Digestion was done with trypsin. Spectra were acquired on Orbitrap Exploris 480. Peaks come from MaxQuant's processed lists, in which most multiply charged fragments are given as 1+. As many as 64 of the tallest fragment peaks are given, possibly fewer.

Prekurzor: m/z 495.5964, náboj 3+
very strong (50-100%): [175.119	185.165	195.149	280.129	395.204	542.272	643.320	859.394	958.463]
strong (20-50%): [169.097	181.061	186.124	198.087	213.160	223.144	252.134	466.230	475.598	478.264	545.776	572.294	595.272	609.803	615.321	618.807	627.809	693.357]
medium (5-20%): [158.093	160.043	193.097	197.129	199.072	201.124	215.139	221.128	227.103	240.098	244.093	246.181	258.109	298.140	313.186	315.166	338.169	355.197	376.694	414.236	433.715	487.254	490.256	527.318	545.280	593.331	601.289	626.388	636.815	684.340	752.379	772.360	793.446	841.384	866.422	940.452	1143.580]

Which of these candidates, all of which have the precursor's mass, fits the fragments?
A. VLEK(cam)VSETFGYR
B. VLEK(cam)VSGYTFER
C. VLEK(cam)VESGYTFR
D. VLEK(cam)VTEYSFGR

Answer: A (VLEK(cam)VSETFGYR). Matched b and y ion counts: 14 for A, 11 for B, 11 for C and 10 for D.

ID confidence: good
Matched peaks: 859.394 [y7], 185.165 [a2], 395.204 [y3], 542.272 [y4], 175.119 [y1], 195.149 [b2-H2O], 958.463 [y8], 643.320 [y5], 693.357 [y11 2+], 572.294 [y9 2+], 627.809 [y10-H2O 2+], 213.160 [b2], 772.360 [y6], 636.815 [y10 2+], 841.384 [y7-H2O], 414.236 [internal-EK(cam)V], 527.318 [b4], 158.093 [y1-NH3], 315.166 [internal-EK(cam)], 626.388 [b5], 940.452 [y8-H2O], 1143.580 [y9]